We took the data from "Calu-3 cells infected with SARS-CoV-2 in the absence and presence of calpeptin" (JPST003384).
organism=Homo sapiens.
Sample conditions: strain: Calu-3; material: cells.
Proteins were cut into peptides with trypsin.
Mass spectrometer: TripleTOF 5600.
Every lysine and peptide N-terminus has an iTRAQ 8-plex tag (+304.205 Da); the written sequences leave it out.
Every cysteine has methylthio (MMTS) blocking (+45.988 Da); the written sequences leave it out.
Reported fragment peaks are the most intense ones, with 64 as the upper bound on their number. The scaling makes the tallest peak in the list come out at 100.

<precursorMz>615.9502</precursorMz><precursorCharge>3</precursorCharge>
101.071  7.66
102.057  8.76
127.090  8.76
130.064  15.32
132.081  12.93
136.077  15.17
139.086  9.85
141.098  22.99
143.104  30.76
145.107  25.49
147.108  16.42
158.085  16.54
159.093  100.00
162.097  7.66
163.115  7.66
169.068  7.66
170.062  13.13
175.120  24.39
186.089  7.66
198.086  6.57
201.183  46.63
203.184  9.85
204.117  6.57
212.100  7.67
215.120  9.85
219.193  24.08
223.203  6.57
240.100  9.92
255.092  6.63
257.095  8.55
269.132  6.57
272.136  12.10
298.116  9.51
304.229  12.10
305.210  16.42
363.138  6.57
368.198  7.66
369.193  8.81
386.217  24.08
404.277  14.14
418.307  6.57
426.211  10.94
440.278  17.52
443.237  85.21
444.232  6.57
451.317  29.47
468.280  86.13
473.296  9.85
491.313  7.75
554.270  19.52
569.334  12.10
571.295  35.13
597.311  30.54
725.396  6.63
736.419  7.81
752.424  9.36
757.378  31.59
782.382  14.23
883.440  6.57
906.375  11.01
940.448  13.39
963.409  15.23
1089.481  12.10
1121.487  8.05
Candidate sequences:
* YEQGTGCWQGPNR | confident
Mods: only the fixed ones; Calculated mass: 1844.8241 Da; Precursor mass error: +2.5 ppm; Cleavages seen: 9 of 12; From protein: Glucosidase 2 subunit beta (PRKCSH, P14314); Protein positions: 465-477
Fragment assignments:
101.071 → imm. Q
102.057 → imm. E
136.077 → imm. Y
159.093 → imm. W
175.120 → y(1)
186.089 → int(QG)
272.136 → y(2)-NH3
369.193 → y(3)-NH3
386.217 → y(3)
426.211 → y(4)-NH3
440.278 → a(1)
443.237 → y(4)
468.280 → b(1)
554.270 → y(5)-NH3
569.334 → a(2)
571.295 → y(5)
597.311 → b(2)
757.378 → y(6)
883.440 → b(5)
906.375 → y(7)
963.409 → y(8)
1089.481 → b(7)